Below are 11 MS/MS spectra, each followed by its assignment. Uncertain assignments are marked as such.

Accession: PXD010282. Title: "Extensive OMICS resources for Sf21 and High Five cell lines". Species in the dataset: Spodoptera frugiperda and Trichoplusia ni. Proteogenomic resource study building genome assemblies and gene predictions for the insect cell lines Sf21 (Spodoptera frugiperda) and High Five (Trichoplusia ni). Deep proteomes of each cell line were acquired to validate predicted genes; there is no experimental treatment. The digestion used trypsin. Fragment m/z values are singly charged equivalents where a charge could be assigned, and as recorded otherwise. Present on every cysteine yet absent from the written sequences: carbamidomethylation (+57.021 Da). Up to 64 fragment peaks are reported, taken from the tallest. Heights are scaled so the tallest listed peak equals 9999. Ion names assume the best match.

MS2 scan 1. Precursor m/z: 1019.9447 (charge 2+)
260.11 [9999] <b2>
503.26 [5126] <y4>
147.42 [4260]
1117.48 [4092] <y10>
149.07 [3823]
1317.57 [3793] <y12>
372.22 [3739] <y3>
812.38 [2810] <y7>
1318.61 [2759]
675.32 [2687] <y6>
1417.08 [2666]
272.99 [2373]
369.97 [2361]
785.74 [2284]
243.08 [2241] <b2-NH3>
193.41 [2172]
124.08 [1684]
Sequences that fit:
1) MQEANFTVSSMHGDMPQK as its M+1 isotope (highly likely, 90%)
Formula: C84H132N24O29S3

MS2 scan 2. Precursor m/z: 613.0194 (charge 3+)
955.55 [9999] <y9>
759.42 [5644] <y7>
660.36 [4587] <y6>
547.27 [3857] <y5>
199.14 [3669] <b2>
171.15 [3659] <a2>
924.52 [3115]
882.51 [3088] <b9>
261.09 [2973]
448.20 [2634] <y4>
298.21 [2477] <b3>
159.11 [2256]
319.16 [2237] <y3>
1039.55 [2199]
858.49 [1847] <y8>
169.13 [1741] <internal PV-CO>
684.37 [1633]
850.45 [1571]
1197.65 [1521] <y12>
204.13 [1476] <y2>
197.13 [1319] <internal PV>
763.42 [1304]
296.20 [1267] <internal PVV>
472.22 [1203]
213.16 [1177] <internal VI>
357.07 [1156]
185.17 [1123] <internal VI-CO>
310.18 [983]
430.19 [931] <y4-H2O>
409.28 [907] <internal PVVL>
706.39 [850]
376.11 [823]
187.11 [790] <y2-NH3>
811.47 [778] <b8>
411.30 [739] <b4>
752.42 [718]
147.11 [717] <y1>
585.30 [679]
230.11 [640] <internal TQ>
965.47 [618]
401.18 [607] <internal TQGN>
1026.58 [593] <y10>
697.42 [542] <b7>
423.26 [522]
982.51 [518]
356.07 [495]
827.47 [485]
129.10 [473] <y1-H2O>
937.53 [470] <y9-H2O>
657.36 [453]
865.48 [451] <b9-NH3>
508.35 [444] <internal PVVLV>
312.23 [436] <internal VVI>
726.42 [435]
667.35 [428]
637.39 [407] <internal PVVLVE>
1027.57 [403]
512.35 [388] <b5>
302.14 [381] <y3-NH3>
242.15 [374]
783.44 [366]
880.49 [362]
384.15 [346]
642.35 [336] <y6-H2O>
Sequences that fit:
1) VVVITQGNAPVVLVEN(+0.98)GK (almost certain, 99%)
Formula: C82H141N21O26

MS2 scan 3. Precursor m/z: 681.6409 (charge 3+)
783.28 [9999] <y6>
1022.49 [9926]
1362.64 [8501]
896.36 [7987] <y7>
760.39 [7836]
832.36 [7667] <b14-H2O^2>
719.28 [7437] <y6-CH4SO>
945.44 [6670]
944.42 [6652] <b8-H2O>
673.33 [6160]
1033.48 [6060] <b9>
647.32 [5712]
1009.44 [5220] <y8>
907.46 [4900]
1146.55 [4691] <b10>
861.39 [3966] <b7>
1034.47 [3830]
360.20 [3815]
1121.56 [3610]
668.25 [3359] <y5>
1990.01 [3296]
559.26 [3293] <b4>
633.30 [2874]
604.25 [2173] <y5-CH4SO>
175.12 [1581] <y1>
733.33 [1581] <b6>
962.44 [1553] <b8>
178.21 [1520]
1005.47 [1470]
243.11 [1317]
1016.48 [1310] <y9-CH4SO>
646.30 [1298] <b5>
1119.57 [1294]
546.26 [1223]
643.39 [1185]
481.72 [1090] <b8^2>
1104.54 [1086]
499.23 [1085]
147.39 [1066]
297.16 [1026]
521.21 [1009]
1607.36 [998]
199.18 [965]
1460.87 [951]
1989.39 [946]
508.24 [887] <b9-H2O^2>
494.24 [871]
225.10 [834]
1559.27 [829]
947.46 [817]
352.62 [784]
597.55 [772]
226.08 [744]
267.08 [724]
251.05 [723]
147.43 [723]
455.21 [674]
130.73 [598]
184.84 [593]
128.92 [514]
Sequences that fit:
1) SRWESSQTALLDM(+15.99)CGER as its M+1 isotope (almost certain, 99%)
Formula: C82H132N26O31S2

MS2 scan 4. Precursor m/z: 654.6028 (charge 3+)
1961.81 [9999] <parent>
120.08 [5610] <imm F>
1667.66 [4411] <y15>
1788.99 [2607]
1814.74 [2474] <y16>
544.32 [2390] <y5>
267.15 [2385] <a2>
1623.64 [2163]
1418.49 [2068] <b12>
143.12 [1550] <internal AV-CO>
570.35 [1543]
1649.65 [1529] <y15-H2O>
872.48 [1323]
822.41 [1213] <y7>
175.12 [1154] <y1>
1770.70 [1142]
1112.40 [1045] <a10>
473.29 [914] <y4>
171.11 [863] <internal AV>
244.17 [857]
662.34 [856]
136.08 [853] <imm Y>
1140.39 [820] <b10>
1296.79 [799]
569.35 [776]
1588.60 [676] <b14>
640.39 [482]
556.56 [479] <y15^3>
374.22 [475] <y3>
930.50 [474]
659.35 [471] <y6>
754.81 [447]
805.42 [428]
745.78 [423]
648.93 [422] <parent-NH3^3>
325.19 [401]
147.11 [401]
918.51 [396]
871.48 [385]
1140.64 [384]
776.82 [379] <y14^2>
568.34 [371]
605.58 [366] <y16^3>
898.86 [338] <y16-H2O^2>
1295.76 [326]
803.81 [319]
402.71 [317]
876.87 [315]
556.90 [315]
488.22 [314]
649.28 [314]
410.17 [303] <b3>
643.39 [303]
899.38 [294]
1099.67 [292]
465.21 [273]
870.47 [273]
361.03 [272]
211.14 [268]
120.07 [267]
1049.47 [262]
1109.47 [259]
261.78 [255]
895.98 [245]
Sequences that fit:
1) FFDANYGGTEYDAVAQR with a calcium ion in place of two protons (+37.947 Da); the site is not settled (highly likely, 90%)

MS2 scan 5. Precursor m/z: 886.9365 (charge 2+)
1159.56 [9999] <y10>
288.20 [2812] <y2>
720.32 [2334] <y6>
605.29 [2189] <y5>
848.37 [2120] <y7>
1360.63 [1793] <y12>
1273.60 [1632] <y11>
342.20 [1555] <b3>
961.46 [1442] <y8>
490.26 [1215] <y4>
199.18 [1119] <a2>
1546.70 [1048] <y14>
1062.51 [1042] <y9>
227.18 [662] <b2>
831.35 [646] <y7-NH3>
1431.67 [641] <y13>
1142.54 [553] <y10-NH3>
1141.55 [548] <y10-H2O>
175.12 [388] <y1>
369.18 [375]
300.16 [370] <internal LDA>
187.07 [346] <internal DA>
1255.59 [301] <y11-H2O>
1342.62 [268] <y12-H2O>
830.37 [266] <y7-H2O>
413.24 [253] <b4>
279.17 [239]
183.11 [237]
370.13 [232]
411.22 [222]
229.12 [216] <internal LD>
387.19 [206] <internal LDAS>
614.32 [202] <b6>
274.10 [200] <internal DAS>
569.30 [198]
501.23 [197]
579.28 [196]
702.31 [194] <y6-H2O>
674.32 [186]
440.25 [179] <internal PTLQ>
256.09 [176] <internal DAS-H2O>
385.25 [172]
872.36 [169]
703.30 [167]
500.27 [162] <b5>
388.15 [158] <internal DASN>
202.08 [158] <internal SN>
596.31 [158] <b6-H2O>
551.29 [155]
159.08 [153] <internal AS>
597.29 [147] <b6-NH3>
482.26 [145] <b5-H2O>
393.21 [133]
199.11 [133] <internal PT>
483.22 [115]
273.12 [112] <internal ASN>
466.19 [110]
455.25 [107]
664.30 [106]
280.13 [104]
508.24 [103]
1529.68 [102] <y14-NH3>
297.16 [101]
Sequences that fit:
1) LLDASNPTLQN(+0.98)DSDLR (almost certain, 99%)
Formula: C73H121N21O30

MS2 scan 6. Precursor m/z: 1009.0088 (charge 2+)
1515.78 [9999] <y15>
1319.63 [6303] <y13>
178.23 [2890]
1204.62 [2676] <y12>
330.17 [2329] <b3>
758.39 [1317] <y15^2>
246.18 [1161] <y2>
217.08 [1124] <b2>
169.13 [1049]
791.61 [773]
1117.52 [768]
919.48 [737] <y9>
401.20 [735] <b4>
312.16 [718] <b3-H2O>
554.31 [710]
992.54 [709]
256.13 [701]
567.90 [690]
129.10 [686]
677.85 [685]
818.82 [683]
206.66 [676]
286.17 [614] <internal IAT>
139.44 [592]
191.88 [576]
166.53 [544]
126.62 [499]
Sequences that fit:
1) TDIATPVN(+0.98)GLDSNTNSAVKV (highly likely, 90%)
Formula: C84H141N23O34

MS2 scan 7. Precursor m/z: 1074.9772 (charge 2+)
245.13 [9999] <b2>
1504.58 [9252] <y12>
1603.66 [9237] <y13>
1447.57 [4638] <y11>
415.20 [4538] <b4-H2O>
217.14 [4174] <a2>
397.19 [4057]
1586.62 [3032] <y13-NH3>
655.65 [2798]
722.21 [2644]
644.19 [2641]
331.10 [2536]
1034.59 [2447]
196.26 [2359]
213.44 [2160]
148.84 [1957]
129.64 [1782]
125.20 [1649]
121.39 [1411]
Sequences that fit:
1) MLTSIVGYNEEEMNN(+0.98)EFK (less likely, 20%)
2) MLTSIVGYN(+0.98)EEEMNNEFK (less likely, 20%)
3) MLTSIVGYNEEEMN(+0.98)NEFK (less likely, 15%)

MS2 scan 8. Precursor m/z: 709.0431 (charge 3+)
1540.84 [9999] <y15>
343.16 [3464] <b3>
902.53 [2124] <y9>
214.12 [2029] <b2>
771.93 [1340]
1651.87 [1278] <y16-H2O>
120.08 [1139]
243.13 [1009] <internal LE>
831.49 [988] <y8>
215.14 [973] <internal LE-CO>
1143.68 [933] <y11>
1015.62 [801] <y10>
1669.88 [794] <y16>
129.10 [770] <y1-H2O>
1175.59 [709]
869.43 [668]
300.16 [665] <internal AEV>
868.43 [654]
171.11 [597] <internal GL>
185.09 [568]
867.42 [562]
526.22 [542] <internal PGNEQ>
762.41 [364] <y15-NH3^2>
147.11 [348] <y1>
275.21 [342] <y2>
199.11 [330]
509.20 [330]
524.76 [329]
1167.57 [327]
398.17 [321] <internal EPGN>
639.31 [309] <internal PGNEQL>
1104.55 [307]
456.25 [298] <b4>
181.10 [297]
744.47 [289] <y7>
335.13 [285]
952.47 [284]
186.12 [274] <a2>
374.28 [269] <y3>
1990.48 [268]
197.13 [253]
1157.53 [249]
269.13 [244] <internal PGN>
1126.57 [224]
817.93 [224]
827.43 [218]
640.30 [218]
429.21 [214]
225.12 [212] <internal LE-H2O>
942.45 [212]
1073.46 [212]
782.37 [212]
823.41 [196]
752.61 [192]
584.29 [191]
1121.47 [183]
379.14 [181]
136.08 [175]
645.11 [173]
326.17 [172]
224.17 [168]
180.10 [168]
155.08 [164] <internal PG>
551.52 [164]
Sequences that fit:
1) (+43.01)-GLELEPGNEQLASGLAEVKK (highly likely, 85%)
Formula: C91H153N25O33

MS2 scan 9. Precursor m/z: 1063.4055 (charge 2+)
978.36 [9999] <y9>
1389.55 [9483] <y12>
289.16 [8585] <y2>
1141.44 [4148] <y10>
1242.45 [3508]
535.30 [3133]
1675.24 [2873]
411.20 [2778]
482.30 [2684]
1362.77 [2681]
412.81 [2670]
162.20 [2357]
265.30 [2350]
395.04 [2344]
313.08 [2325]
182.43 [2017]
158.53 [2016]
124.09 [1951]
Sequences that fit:
1) ASDSCSQFTYGGCEGNDNR as its M+1 isotope (about even, 60%)

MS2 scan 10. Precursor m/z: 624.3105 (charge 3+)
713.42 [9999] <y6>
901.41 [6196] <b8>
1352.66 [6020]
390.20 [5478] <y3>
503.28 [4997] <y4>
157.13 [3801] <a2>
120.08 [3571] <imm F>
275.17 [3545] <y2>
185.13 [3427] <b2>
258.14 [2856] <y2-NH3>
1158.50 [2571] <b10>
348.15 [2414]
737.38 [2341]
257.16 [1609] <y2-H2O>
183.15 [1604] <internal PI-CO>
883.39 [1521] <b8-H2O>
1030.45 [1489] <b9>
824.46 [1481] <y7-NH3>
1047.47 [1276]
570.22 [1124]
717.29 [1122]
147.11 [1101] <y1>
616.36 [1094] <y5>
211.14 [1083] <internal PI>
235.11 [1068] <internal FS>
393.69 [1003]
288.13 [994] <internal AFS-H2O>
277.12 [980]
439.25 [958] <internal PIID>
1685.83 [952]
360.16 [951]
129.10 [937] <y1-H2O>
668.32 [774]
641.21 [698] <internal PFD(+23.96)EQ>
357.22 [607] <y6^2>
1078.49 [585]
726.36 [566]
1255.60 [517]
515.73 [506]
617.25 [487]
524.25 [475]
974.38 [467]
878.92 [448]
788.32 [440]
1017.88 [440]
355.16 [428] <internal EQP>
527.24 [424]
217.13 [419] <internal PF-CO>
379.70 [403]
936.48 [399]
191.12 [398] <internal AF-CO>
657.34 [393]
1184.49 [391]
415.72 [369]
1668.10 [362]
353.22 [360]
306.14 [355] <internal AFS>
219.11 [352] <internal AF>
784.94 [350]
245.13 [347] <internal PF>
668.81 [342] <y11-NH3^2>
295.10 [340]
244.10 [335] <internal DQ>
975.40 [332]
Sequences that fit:
1) IAFSVPFDEQPIIDQK with an aluminium ion in place of three protons (+23.958 Da) (unlocalised) (highly likely, 90%)

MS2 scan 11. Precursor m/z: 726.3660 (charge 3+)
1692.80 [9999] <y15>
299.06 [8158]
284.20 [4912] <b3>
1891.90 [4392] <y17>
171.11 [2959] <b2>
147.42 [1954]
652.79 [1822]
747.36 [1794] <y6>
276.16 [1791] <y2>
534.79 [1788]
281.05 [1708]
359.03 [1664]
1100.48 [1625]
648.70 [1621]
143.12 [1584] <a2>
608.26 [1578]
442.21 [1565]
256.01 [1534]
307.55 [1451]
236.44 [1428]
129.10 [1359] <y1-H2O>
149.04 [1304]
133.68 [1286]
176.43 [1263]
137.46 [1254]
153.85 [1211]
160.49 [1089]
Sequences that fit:
1) AVLAQHAEAALSEHNNKDEK as its M+2 isotope (highly likely, 90%)
Formula: C91H147N29O33